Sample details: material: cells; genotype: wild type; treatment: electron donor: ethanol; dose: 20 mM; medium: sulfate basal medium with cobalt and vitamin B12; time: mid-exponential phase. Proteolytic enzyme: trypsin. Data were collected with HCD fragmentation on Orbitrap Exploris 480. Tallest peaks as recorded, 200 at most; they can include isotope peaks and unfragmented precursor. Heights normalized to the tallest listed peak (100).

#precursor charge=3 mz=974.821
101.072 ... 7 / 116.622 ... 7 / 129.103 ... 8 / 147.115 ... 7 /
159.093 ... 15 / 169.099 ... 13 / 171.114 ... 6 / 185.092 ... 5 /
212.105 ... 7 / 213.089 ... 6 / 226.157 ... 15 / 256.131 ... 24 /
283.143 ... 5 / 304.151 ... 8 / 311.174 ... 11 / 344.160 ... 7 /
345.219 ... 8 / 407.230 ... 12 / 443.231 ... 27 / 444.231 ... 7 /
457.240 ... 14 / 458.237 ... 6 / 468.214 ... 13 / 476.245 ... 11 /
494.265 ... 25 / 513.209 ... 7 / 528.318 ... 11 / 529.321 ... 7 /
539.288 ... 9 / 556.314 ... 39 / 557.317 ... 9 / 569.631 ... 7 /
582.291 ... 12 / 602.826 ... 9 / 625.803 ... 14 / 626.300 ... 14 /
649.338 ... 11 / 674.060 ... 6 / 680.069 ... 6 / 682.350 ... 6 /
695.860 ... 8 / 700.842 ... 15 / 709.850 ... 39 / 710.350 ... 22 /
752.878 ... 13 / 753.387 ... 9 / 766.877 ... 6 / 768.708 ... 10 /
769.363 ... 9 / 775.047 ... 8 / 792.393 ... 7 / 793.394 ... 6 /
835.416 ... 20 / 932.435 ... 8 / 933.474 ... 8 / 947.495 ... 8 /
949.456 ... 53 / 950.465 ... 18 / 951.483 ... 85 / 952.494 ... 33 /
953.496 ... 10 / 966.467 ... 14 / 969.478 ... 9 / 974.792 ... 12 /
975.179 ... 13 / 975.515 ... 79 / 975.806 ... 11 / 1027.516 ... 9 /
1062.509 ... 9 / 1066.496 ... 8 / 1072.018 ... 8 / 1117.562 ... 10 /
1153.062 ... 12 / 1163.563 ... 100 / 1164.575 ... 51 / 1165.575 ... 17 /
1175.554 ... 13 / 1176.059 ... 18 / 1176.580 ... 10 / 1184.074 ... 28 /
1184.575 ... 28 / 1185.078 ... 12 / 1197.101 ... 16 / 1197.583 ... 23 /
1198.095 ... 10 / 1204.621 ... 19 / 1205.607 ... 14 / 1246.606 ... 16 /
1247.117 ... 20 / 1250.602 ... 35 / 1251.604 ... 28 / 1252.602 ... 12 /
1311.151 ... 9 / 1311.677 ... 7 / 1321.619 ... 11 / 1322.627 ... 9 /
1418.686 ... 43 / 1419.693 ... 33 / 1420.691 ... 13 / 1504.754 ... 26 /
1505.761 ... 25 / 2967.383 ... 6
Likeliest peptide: VTQNIPKPNPDWNPASPDPSSSVSPYK (99%)
Molecular formula: C130H196N34O43
Explained intensity: 70%
Backbone bonds with an ion: 13 of 26
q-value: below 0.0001
Protein match: Capsular biosynthesis protein CpsI (C3Y92_00055, A0A4P6HIW8)
Location: 231-257
Neutral mass: 2921.441 Da
Order taken from the database: V1-N4, P6-D11, P19-V23, P25-Y26
Peak annotations: immonium Q (101.07); y1-18 (129.10); y1 (147.12); immonium W (159.09); int. PA (169.10); int. SP (185.09); int. PN (212.11); int. PD (213.09); int. PK (226.16); int. PAS (256.13); int. NPA (283.14); b3-18 (311.17); int. TQN (344.16); y3 (407.23); b4 (443.23); b4+i (444.23); int. TQNI (457.24); int. PASPD (468.21); y9(2+) (476.25); y4 (494.27); int. NPDW (513.21); a5 (528.32); a5+i (529.32); b5-17 (539.29); b5 (556.31); b5+i (557.32); y11(2+) (582.29); b11(2+) (602.83); y12(2+) (625.80); y12(2+)+i (626.30); int. PKPNPD (649.34); b12(2+) (695.86); y14-18(2+) (700.84); y14(2+) (709.85); y14(2+)+i (710.35); b13(2+) (752.88); b13(2+)+i (753.39); y15(2+) (766.88); b14-18(2+) (792.39); y9-18 (933.47); y9 (951.48); y9+i (952.49); y9+2i (953.50); y20-18(2+) (1062.51); y10 (1066.50); y11 (1163.56); y11+i (1164.58); y11+2i (1165.58); y22-17(2+) (1175.55); y22-17(2+)+i (1176.06); y22(2+) (1184.07); y22(2+)+i (1184.58); y22(2+)+2i (1185.08); b11 (1204.62); y12 (1250.60); y12+i (1251.60); y12+2i (1252.60); y13 (1321.62); y13+i (1322.63); y14 (1418.69); y14+i (1419.69); y14+2i (1420.69); b13 (1504.75); b13+i (1505.76)